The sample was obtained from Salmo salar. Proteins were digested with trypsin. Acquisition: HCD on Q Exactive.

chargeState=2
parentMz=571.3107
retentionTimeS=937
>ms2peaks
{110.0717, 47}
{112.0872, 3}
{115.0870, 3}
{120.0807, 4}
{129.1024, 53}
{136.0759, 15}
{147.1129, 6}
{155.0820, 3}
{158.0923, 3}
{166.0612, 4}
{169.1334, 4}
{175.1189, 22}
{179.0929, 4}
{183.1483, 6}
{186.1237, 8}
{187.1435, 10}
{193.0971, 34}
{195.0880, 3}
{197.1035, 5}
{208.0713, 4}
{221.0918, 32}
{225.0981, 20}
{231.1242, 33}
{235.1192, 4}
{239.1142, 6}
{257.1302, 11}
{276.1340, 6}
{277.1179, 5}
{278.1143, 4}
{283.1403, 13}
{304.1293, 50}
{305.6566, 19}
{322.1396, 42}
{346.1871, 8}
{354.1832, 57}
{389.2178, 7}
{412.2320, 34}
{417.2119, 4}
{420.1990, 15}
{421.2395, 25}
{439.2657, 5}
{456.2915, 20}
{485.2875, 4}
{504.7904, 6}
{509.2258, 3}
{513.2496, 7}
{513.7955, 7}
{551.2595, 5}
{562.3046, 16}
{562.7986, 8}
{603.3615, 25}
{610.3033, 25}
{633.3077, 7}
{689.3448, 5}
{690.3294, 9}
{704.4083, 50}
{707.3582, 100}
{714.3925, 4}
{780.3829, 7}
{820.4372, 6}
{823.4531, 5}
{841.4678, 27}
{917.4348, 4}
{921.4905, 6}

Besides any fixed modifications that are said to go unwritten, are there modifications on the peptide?
No.

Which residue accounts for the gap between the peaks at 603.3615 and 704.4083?
The peaks are 101.0468 apart, matching threonine (T) with residue mass 101.0477.

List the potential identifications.
DGKHTFPIAR
Certainty: almost certain, 99%

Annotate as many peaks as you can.
110.0717: immonium H
112.0872: immonium R-NH3
120.0807: immonium F
158.0923: y1-NH3
175.1189: y1
283.1403: b3-H2O
412.2320: y7-H2O²⁺
420.1990: b4-H2O
421.2395: y7²⁺
439.2657: y4-NH3
456.2915: y4
485.2875: y8²⁺
504.7904: y9-H2O²⁺
513.7955: y9²⁺
562.3046: parent-H2O²⁺
562.7986: parent-NH3²⁺
603.3615: y5
704.4083: y6
823.4531: y7-H2O
841.4678: y7
Likely also present: GYTLPPHNSR (2+, m/z 571.29): b2 221.0918, b3 322.1396, y4 513.2496, y5 610.3033, y6 707.3582, y7 820.4372, y8 921.4905